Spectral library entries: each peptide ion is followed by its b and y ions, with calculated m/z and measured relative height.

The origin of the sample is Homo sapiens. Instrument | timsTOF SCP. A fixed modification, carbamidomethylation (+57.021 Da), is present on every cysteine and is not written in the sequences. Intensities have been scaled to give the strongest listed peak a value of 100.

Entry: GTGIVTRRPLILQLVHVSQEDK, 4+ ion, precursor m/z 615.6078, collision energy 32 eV
262.14 23 y2
391.18 51 y3
421.25 100 b8++
421.70 80 y7++
519.24 48 y4
606.27 79 y5
639.41 33 b12++
703.44 63 b13++
705.34 23 y6
759.98 47 b14++
809.51 89 b15++
842.40 42 y7
878.04 65 b16++
927.58 64 b17++
938.55 49 b9

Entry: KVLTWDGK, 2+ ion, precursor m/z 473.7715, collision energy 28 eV
319.16 83 y3
505.24 90 y4
606.29 100 y5
719.37 91 y6
743.41 90 b6
818.44 43 y7

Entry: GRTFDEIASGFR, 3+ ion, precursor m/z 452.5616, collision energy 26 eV
315.18 35 b3
379.21 33 y3
466.24 82 y4
537.28 46 y5
577.27 73 b5
706.32 100 b6
819.40 53 b7
890.44 46 b8

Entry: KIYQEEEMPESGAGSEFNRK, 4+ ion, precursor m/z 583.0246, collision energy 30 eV
533.31 71 b4
639.81 78 y12++
662.35 56 b5
705.33 100 y13++
791.39 37 b6
837.42 38 y7
920.44 21 b7
965.48 38 y9
1148.53 8 b9

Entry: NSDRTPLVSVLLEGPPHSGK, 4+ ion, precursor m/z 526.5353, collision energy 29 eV
287.63 56 b5++
404.70 100 y8++
428.23 31 y4
442.24 55 b8++
461.24 56 y9++
473.21 38 b4
517.79 49 y10++
525.28 46 y5
574.26 43 b5
622.33 24 y6
679.35 80 y7
784.39 24 b7
808.39 35 y8
883.46 44 b8
921.48 23 y9
970.50 37 b9
1034.56 27 y10
1182.65 40 b11

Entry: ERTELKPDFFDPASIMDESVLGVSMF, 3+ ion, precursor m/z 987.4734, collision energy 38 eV
297.13 45 y2
384.16 100 y3
483.23 44 y4
540.25 40 y5
629.33 30 b5
632.32 34 b10++
653.33 41 y6
689.84 57 b11++
752.40 26 y7
757.42 39 b6
773.88 57 b13++
817.40 46 b14++
839.43 41 y8
969.50 36 b8
1083.50 42 y10
1105.01 35 b19++
1154.54 34 b20++
1211.09 42 b21++
1214.54 31 y11
1239.60 32 b22++
1263.64 4 b10
1332.65 23 b24++

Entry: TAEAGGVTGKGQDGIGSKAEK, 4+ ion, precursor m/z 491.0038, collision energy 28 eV
276.16 100 y2
302.13 80 b3
347.19 88 y3
373.17 83 b4
452.74 68 y9++
475.29 77 y4
529.27 78 b12++
545.28 95 y11++
562.32 63 y5
609.33 88 y12++
619.34 82 y6
637.84 80 y13++
688.36 95 y14++
737.90 55 y15++
744.35 66 b9
766.41 98 y16++
789.45 73 y8
794.92 82 y17++
830.44 66 y18++
904.47 50 y9

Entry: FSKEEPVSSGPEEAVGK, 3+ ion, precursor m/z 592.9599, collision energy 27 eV
303.20 36 y3
311.15 41 b5++
359.67 62 b6++
363.20 30 b3
365.19 79 y7++
374.24 32 y4
393.70 35 y8++
409.21 100 b7++
437.22 59 y9++
452.72 72 b8++
480.74 45 y10++
492.25 17 b4
496.24 31 b9++
503.28 49 y5
524.75 45 b10++
578.80 56 y12++
621.29 43 b5
632.33 19 y6
643.32 25 y13++
718.34 23 b6
729.38 53 y7
737.84 25 b14++
771.89 44 y15++
786.40 79 y8
787.37 40 b15++
815.40 24 y16++
815.88 32 b16++
817.41 63 b7
873.43 48 y9
904.44 17 b8
960.46 52 y10
991.47 21 b9
1048.49 26 b10

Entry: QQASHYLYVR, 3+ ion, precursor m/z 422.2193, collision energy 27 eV
425.73 84 y6++
437.25 100 y3
469.25 48 y7++
550.33 55 y4
713.40 38 y5

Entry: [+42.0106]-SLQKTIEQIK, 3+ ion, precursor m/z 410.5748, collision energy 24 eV
260.20 97 y2
430.27 64 y7++
499.29 85 b4
517.30 100 y4
600.34 80 b5
630.38 60 y5

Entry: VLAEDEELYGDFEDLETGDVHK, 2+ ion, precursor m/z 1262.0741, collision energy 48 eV
555.29 97 y5
656.34 73 y6
657.31 100 b6
785.38 44 y7
1013.49 32 y9
1062.50 52 b9
1142.53 19 y10

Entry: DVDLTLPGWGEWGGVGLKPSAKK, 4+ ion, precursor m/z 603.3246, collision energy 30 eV
215.10 55 b2
330.13 72 b3
433.28 41 y4
443.21 59 b4
521.32 100 y11++
530.33 55 y5
544.26 71 b5
614.36 77 y12++
657.35 49 b6
678.89 96 y13++
707.40 60 y14++
771.51 49 y7
800.44 52 y15++
828.53 32 y8
828.95 77 y16++
877.47 65 y17++
984.62 82 y10

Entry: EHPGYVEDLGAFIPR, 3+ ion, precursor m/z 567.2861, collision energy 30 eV
387.24 100 y7++
532.32 23 y4
584.25 73 b5
603.36 53 y5
660.38 50 y6
683.31 72 b6
812.36 47 b7
927.38 26 b8